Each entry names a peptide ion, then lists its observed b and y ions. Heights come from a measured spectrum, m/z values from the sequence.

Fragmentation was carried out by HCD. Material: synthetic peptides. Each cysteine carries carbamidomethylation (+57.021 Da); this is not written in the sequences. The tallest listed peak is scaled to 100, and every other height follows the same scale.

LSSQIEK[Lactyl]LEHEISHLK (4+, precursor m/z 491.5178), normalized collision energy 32
147.1128	35	y1
199.1315	1	y3²⁺
201.1234	56	b2
260.1969	26	y2
288.1554	4	b3
288.4960	1	y7³⁺
299.1896	1	y5²⁺
363.7109	2	y6²⁺
369.2049	4	y9³⁺
397.2558	11	y3
413.2190	1	b10³⁺
416.2140	40	b4
429.7320	1	b7²⁺
432.2403	27	y7²⁺
435.9102	4	y10³⁺
456.2332	2	b11³⁺
478.9244	6	y11³⁺
484.2878	21	y4
496.7616	15	y8²⁺
516.6191	1	y12³⁺
529.2980	14	b5
553.3036	57	y9²⁺
597.3719	15	y5
606.3195	2	b15³⁺
619.3248	2	b10²⁺
653.3617	100	y10²⁺
658.3406	6	b6
683.8461	1	b11²⁺
717.8830	83	y11²⁺
726.4145	13	y6
774.4250	50	y12²⁺
838.4543	13	y13²⁺
852.4336	1	b14²⁺
858.4567	1	b7
863.4734	25	y7
881.9703	3	y14²⁺
992.5160	12	y8
1105.6000	10	y9
1366.6849	1	b11
1434.7587	1	y11

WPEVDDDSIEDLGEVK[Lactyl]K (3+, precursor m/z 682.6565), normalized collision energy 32
147.1128	100	y1
288.1736	82	y4²⁺
316.6843	8	y5²⁺
347.2289	66	y2
446.2973	22	y3
495.2611	45	y8²⁺
512.2504	9	b4
551.8032	10	y9²⁺
575.3399	17	y4
627.2773	5	b5
632.3614	83	y5
652.8326	3	y11²⁺
745.4454	52	y6
817.3938	13	y14²⁺
857.3312	19	b7
860.4724	33	y7
881.9151	2	y15²⁺
944.3632	60	b8
989.5150	48	y8
1057.4473	21	b9
1189.6311	8	y10
1301.5168	16	b11
1633.7803	7	y14

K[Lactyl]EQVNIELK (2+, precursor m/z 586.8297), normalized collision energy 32
147.1128	100	y1
260.1969	48	y2
330.1660	9	b2
336.1716	1	b5²⁺
358.2211	1	y6²⁺
389.2395	6	y3
457.2349	4	b7²⁺
458.2245	8	b3
557.2930	7	b4
616.3665	8	y5
671.3359	5	b5
715.4349	6	y6
784.4199	2	b6
843.4935	8	y7
913.4625	1	b7
972.5360	6	y8

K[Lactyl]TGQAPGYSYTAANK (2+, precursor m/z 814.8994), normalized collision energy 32
147.1128	5	y1
261.1557	10	y2
302.1711	31	b2
332.1928	6	y3
359.1925	14	b3
403.2299	13	y4
438.2165	1	b8²⁺
487.2511	23	b4
504.2776	16	y5
536.2589	7	y10²⁺
558.2882	24	b5
571.7775	3	y11²⁺
667.3409	5	y6
684.8251	1	b13²⁺
712.3624	2	b7
754.3730	15	y7
875.4258	1	b8
917.4363	1	y8
962.4578	2	b9
974.4578	7	y9
1071.5105	100	y10
1142.5476	22	y11
1226.5688	1	b11
1270.6062	1	y12
1297.6060	1	b12
1327.6277	14	y13
1368.6431	1	b13
1428.6754	7	y14
1482.6859	1	b14

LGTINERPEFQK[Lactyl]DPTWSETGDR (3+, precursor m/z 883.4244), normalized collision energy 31
171.1128	40	b2
175.1190	46	y1
272.1605	38	b3
290.1459	2	y2
347.1674	13	y3
385.2445	3	b4
392.7192	1	b7²⁺
441.2456	2	b8²⁺
448.2150	14	y4
476.2120	7	y8²⁺
499.2875	1	b5
505.7669	2	b9²⁺
524.7383	18	y9²⁺
577.2576	10	y5
579.3011	1	b10²⁺
664.2897	41	y6
743.3884	6	b12²⁺
746.3392	3	y12²⁺
784.4312	19	b7
800.9019	2	b13²⁺
819.8734	3	y13²⁺
850.3690	38	y7
899.9521	3	b15²⁺
951.4166	16	y8
1010.5266	6	b9
1036.5078	2	b17²⁺
1048.4694	100	y9
1075.4929	12	y17²⁺
1101.0291	2	b18²⁺
1132.5144	8	y18²⁺
1151.5530	5	b19²⁺
1157.5950	11	b10
1163.4963	27	y10
1180.0637	1	b20²⁺
1189.0564	19	y19²⁺
1239.5802	10	y20²⁺
1268.0909	7	y21²⁺
1285.6536	13	b11
1363.6124	9	y11
1485.7697	2	b12
1491.6710	1	y12
1600.7965	10	b13

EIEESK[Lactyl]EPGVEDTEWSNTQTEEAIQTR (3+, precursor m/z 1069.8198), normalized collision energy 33
175.1190	71	y1
243.1339	32	b2
404.2252	74	y3
517.3093	29	y4
588.3464	36	y5
717.3890	34	y6
846.4316	32	y7
917.4099	25	b7
947.4792	73	y8
1075.5378	41	y9
1176.5854	43	y10
1377.6605	100	y12